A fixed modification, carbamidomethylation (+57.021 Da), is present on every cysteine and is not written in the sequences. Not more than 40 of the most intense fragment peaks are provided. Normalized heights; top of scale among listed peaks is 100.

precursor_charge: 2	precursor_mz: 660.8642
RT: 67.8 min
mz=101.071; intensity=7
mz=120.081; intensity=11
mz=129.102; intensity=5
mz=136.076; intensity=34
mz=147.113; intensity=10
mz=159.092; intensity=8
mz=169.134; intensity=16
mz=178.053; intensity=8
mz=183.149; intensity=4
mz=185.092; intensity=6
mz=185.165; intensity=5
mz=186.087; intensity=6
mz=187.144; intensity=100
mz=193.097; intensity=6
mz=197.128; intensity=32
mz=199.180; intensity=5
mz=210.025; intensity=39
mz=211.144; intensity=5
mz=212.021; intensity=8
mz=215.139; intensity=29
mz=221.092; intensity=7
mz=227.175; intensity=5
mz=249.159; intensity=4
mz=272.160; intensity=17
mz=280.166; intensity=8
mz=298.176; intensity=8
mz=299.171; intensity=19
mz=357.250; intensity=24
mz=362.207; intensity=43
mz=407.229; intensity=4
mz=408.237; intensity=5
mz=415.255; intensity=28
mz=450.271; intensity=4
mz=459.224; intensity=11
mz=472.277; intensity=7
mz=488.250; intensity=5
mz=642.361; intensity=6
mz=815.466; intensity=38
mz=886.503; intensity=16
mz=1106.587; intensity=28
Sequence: TLGYAPFVDPIK (0.99)
Mass error: +1.0 ppm | Matched intensity: 62% | Backbone bonds with an ion: 7 of 11 | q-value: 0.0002 | Species: Porites lobata | Precursor neutral mass: 1319.714 Da
Peak labels:
mz=101.071; intensity=7; assignment=none
mz=120.081; intensity=11; assignment=F immonium
mz=129.102; intensity=5; assignment=y1-H2O
mz=136.076; intensity=34; assignment=Y immonium
mz=147.113; intensity=10; assignment=y1
mz=159.092; intensity=8; assignment=none
mz=169.134; intensity=16; assignment=none
mz=178.053; intensity=8; assignment=none
mz=183.149; intensity=4; assignment=internal PI-CO
mz=185.092; intensity=6; assignment=none
mz=185.165; intensity=5; assignment=none
mz=186.087; intensity=6; assignment=none
mz=187.144; intensity=100; assignment=a2
mz=193.097; intensity=6; assignment=internal GY-CO
mz=197.128; intensity=32; assignment=b2-H2O
mz=199.180; intensity=5; assignment=none
mz=210.025; intensity=39; assignment=none
mz=211.144; intensity=5; assignment=internal PI
mz=212.021; intensity=8; assignment=none
mz=215.139; intensity=29; assignment=b2
mz=221.092; intensity=7; assignment=internal GY
mz=227.175; intensity=5; assignment=none
mz=249.159; intensity=4; assignment=none
mz=272.160; intensity=17; assignment=b3
mz=280.166; intensity=8; assignment=none
mz=298.176; intensity=8; assignment=none
mz=299.171; intensity=19; assignment=none
mz=357.250; intensity=24; assignment=y3
mz=362.207; intensity=43; assignment=none
mz=407.229; intensity=4; assignment=none
mz=408.237; intensity=5; assignment=y7^2
mz=415.255; intensity=28; assignment=none
mz=450.271; intensity=4; assignment=none
mz=459.224; intensity=11; assignment=internal PFVD
mz=472.277; intensity=7; assignment=y4
mz=488.250; intensity=5; assignment=b5-H2O
mz=642.361; intensity=6; assignment=none
mz=815.466; intensity=38; assignment=y7
mz=886.503; intensity=16; assignment=y8
mz=1106.587; intensity=28; assignment=y10

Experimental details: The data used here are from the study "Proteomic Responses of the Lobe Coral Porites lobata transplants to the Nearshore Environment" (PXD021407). The analysed material came from Porites lobata. The sample: material: coral fragment; extract: host S9 post-mitochondrial protein fraction, tryptic digest. Protease for the digest: trypsin. Instrument: Q Exactive, HCD.